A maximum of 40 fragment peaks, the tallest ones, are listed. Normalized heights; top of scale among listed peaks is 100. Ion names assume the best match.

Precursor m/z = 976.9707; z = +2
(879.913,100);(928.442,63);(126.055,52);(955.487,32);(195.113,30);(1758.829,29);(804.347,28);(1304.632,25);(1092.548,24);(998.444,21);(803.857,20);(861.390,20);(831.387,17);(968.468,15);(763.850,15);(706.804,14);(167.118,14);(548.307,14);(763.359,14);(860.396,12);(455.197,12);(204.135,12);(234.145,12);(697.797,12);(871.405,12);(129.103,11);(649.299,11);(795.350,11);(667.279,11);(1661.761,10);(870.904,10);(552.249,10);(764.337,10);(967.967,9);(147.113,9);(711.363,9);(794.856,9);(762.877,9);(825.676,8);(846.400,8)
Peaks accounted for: y(1)-H2O at 129.103, y(1) at 147.113, y(2) at 204.135, y(12)++ at 649.299, b(13)++ at 697.797, y(14)++ at 762.877, precursor-H2O++ at 967.967, precursor-NH3++ at 968.468
Peptide: AEIDARNDSFTACIELGK
ID confidence: probable, 90%
Alternative assignments: nothing close
Modified residues: none; Calculated mass: 1951.9309 Da; Precursor error: -2.1 ppm; Intensity explained: 12%; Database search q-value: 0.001; Protein match: Spectrin beta chain, non-erythrocytic 1 (Sptbn1, Q62261); Location: 1958-1975; Residues whose order the peaks leave open: A1-D4, A5-R6, N7-C13, I14-L16

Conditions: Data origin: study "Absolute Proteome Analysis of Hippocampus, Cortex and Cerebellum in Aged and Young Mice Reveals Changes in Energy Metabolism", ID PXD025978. The sample derives from Mus musculus. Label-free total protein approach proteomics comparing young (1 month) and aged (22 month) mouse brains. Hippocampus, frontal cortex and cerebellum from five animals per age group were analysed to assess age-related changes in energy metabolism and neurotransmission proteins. Proteins were subjected to digestion with trypsin. For these measurements the instrument was Q Exactive HF and fragmentation was done by HCD.